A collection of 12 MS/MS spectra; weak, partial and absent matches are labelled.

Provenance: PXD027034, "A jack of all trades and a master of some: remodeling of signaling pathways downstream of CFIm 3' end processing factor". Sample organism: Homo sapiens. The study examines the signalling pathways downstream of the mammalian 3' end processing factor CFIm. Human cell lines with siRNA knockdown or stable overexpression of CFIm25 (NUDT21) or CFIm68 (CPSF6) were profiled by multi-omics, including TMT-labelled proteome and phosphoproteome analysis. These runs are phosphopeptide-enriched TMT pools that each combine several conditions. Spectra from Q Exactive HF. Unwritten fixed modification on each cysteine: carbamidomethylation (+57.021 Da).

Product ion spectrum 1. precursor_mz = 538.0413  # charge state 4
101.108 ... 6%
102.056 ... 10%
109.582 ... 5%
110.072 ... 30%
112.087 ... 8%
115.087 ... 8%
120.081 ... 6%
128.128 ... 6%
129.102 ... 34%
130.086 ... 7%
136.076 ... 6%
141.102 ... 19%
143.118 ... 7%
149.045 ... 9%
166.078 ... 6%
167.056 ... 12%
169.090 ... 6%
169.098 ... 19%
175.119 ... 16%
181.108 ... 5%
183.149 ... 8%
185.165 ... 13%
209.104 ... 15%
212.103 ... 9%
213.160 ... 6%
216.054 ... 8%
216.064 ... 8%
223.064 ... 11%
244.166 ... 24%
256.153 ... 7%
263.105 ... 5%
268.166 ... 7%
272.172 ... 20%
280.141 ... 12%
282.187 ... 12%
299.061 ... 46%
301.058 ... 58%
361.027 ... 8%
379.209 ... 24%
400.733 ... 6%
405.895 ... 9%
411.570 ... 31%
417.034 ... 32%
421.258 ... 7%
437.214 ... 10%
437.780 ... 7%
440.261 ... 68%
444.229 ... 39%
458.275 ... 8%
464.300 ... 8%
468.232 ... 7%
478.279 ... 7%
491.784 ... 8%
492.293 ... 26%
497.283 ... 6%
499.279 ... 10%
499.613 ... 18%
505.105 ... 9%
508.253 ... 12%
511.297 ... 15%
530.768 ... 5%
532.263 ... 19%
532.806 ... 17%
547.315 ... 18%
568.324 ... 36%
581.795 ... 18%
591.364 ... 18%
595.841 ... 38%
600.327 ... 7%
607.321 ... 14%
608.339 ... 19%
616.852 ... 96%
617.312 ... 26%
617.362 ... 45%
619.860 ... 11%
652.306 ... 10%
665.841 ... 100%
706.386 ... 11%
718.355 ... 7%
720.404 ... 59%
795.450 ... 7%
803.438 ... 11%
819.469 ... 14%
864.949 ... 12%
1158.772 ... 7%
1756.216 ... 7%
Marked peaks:
y1 +R 175.119
y2 +P 272.172
y7^2 468.232
y8^2 +Q 532.263
y9^2 +V 581.795
y10^2 +A 617.312
y11^2 +P 665.841
y11^3 444.229
y15^2 864.949
b2 +IV 213.160
b4 +AH 421.258
b5 +A 492.293
b6 +V 591.364
b7 +E 720.404
b8 +V 819.469
y9-98^2 532.806
y10-98^2 568.324
y11-98^2 616.852
a2 185.165
a5 464.300
int(VPA) 268.166
int(AHA) 280.141
int(VAHA) 379.209
int(HAVE) 437.214
E immonium 102.056
H immonium 110.072
R-17 immonium 112.087
y11-98^2 13C 617.362
Proposed peptides:
1. IVAHAVEVPAVQSPRRS[Phospho]PR	likely, 70%
2. IVAHAVEVPAVQS[Phospho]PRRSPR	unlikely, 30%
Localization is not certain.

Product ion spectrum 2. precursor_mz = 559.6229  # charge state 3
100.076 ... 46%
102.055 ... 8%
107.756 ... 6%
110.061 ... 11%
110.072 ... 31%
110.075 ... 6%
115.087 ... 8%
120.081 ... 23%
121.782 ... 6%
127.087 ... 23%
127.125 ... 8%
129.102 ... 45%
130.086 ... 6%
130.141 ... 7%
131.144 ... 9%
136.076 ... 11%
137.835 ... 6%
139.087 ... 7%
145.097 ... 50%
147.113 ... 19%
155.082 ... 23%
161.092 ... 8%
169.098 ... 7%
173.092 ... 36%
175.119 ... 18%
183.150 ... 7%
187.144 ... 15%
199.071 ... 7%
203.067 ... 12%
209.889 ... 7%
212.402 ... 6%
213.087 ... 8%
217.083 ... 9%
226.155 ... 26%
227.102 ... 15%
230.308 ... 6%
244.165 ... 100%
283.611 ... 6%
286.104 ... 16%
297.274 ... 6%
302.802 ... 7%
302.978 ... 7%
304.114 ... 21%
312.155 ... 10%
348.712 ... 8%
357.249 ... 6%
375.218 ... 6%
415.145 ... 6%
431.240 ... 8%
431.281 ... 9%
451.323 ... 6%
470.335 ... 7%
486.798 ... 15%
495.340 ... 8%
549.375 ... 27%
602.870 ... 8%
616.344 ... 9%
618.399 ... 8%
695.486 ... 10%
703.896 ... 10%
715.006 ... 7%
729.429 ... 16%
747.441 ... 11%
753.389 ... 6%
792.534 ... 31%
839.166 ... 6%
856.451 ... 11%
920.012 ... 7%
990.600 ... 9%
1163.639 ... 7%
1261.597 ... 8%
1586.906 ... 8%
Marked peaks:
y1 +K 147.113
y2 +P 244.165
y3 +I 357.249
y4 +I 470.335
y6 +PK 695.486
y7 +P 792.534
b2 +AT 173.092
y1-18 129.102
y1-17 130.086
y2-18 226.155
y8-98^2 431.281
y9-98 990.600
y11-98^2 602.870
y13-98^2 703.896
b2-18 155.082
a2 145.097
int(TSD-18) 286.104
int(TSD) 304.114
int(PPKII) 549.375
E immonium 102.055
Proposed peptides:
1. ATSDTLES[Phospho]PPKIIPK	confident, 98%
Modified residues: phosphorylation on S8; Molecular formula: C71H122N17O27P; Calculated mass: 1675.8434 Da

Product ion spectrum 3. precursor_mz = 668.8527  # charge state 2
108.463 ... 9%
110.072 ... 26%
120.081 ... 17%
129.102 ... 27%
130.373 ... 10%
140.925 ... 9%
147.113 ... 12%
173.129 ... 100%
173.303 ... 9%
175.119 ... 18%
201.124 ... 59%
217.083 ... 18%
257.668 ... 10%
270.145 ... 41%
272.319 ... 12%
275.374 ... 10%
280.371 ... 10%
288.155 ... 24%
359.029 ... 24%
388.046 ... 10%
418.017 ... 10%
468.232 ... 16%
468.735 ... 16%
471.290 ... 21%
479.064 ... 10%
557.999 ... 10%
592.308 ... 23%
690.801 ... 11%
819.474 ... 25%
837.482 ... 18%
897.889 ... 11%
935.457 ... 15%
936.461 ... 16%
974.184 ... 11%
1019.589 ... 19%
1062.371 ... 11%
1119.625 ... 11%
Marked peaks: -
Proposed peptides: not identified

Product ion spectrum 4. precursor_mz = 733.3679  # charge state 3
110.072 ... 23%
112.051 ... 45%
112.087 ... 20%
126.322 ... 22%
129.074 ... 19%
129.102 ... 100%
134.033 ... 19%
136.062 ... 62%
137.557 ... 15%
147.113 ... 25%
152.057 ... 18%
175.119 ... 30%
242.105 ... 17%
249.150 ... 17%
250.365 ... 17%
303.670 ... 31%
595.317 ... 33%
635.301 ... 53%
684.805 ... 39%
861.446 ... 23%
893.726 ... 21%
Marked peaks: -
Proposed peptides: none found

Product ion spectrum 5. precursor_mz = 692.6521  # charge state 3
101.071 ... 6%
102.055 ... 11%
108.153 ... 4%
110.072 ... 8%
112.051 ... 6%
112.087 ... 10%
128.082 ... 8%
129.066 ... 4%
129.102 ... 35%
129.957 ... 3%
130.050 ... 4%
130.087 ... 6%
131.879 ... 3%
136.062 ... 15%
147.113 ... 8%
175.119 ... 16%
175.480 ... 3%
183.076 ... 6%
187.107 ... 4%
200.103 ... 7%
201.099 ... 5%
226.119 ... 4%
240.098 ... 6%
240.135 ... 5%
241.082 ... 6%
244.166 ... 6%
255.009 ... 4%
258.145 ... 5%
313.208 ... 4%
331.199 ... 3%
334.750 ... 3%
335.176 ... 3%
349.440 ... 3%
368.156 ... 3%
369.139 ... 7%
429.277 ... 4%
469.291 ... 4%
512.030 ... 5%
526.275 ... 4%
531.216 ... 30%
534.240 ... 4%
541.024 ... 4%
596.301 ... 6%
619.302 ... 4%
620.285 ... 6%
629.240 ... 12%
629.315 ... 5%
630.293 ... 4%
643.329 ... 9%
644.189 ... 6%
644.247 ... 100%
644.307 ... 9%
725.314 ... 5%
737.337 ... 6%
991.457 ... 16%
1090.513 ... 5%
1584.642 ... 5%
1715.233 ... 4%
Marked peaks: -
Proposed peptides: unknown

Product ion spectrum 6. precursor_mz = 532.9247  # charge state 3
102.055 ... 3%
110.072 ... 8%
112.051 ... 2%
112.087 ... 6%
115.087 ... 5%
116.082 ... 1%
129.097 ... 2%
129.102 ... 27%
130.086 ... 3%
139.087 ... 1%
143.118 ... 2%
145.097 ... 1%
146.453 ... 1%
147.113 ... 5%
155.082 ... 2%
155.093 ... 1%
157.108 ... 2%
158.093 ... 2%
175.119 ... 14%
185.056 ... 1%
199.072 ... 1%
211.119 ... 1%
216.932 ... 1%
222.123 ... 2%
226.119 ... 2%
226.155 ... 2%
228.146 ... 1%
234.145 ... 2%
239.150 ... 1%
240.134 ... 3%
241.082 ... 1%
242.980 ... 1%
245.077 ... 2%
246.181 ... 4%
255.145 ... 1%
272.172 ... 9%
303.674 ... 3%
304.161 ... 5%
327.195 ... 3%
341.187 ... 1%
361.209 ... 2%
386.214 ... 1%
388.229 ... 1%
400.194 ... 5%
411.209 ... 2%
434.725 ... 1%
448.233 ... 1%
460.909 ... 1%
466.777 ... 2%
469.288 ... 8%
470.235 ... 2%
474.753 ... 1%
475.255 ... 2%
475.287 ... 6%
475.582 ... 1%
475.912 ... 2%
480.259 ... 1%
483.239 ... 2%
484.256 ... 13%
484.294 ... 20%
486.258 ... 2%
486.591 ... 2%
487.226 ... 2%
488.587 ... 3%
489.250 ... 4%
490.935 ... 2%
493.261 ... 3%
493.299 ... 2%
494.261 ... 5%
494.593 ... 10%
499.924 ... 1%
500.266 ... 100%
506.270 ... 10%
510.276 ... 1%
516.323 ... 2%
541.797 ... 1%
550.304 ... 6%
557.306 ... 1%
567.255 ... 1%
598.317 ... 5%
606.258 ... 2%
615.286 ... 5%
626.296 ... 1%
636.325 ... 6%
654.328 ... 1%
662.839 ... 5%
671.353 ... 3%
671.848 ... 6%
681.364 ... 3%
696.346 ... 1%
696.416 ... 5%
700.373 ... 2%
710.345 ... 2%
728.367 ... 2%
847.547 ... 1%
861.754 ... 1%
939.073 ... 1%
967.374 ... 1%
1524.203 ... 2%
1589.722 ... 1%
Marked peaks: -
Proposed peptides: unassigned

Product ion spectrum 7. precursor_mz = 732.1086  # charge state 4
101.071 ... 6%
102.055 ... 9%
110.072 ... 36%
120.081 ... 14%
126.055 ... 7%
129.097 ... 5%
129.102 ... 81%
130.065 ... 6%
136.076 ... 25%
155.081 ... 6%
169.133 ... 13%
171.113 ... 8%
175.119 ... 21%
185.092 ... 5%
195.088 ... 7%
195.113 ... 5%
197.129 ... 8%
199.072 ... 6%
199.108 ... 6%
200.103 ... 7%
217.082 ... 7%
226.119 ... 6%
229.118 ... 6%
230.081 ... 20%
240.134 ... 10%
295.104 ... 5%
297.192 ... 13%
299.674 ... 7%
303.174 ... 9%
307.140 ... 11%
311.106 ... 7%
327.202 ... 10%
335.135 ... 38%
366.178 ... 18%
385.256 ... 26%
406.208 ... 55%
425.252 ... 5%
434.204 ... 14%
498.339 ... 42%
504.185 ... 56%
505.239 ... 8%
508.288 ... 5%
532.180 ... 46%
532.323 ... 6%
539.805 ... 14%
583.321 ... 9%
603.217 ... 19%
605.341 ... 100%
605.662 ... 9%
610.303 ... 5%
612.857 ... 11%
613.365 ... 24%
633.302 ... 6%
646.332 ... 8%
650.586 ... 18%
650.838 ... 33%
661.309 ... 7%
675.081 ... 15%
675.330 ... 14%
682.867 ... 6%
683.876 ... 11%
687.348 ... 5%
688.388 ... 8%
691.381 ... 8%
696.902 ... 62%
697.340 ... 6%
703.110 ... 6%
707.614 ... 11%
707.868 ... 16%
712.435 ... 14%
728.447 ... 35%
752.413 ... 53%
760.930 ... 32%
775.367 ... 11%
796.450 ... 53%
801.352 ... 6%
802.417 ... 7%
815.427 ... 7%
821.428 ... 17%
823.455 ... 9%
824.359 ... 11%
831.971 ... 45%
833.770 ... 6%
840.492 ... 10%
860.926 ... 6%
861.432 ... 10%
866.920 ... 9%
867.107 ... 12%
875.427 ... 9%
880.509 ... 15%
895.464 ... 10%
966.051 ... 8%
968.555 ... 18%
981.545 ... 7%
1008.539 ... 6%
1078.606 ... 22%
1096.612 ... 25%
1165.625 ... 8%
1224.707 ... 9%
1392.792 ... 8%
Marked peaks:
y1 +R 175.119
y4 +GLY 508.288
y5 +P 605.341
y5^2 303.174
y6 +F 752.413
y7 +K 880.509
y8 +T 981.545
y9 +P 1078.606
y9^2 539.805
y10 +S 1165.625
y10^2 583.321
y24^4 675.081
b2 +VE 229.118
b3 +H 366.178
b15^2 824.359
y16-18^2 895.464
b13-98^2 646.332
b15-98^2 775.367
b17-98^2 875.427
precursor-98^4 707.614
int(PTK) 327.202
E immonium 102.055
H immonium 110.072
F immonium 120.081
Y immonium 136.076
y24^4 13C 675.330
precursor-98^4 13C 707.868
Proposed peptides:
1. VEHGSGLTRT[Phospho]PSSEEISPTKFPGLYR	unlikely, 25%
2. VEHGSGLTRTPSS[Phospho]EEISPTKFPGLYR	unlikely, 25%
3. VEHGSGLTRTPS[Phospho]SEEISPTKFPGLYR	unlikely, 20%
4. VEHGS[Phospho]GLTRTPSSEEISPTKFPGLYR	unlikely, 10%
Localization is not certain.

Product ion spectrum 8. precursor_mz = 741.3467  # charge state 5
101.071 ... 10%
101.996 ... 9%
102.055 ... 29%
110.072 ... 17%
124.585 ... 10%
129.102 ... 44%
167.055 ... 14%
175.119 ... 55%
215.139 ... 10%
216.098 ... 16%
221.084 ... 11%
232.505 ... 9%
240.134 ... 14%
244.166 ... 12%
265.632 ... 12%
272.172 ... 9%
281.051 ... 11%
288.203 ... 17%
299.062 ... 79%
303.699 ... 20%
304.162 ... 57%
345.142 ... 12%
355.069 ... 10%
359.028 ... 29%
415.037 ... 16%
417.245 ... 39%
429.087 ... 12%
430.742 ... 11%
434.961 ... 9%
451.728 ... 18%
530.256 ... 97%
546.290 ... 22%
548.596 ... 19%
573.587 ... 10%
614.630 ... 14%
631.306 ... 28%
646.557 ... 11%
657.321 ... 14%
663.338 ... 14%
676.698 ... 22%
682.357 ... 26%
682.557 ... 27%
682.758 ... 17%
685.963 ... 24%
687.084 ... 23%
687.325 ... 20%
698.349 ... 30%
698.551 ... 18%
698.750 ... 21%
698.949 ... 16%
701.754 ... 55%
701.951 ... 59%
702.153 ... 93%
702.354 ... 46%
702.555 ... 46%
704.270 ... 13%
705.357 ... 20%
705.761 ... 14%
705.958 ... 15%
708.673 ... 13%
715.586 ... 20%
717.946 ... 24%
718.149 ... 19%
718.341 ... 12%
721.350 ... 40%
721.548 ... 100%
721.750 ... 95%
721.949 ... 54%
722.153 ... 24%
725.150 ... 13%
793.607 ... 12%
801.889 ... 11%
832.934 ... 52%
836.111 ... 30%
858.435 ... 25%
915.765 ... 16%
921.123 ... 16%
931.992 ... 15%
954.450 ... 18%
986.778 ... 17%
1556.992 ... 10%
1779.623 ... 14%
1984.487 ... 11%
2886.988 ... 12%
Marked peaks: -
Proposed peptides: none found

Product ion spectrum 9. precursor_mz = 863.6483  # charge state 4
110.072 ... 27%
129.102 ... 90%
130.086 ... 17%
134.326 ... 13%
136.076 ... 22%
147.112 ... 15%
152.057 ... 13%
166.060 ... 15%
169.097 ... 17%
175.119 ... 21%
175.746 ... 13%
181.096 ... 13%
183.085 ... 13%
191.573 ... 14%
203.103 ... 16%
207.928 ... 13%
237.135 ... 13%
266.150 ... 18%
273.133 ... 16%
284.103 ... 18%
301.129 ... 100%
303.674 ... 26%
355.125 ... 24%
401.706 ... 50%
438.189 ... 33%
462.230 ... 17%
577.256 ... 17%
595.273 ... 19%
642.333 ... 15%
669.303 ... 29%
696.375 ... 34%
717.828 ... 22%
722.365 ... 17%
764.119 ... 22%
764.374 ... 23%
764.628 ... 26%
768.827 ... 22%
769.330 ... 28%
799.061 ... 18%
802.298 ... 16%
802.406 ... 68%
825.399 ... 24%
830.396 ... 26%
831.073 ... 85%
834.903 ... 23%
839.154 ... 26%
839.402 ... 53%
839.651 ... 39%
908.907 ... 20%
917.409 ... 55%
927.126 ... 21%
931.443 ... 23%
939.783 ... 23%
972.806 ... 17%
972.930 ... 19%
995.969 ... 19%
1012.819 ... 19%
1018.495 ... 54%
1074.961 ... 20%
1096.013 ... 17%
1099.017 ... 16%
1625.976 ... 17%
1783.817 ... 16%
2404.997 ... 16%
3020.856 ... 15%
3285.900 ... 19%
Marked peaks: -
Proposed peptides: no confident match

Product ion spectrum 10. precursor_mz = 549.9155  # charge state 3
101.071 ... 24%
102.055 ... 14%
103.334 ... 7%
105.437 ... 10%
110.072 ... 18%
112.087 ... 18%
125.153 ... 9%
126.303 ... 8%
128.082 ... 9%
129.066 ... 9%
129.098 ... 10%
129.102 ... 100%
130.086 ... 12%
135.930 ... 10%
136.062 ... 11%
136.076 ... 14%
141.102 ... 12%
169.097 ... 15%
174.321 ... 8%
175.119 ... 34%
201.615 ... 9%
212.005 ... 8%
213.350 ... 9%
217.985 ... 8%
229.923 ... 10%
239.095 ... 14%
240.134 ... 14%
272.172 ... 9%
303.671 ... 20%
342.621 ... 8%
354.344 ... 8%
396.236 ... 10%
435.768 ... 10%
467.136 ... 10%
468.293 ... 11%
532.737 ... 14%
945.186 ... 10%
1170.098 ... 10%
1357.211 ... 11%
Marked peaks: -
Proposed peptides: unidentified

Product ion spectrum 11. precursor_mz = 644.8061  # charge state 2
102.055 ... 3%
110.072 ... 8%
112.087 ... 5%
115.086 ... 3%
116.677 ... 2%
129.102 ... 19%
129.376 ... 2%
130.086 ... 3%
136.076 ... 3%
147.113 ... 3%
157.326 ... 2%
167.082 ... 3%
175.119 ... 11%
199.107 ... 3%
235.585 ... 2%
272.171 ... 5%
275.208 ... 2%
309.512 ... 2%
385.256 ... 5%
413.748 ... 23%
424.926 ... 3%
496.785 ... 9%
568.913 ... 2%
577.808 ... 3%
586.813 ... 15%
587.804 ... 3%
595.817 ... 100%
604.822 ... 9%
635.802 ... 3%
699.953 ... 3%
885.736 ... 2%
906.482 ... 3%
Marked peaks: -
Proposed peptides: not identified

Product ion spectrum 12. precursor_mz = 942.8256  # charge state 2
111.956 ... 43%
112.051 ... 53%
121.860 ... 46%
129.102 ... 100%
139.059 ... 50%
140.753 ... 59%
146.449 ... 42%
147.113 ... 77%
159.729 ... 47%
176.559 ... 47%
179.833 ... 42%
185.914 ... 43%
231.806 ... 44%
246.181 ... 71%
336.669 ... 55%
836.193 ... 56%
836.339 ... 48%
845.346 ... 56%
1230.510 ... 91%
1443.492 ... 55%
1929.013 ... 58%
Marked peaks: -
Proposed peptides: unknown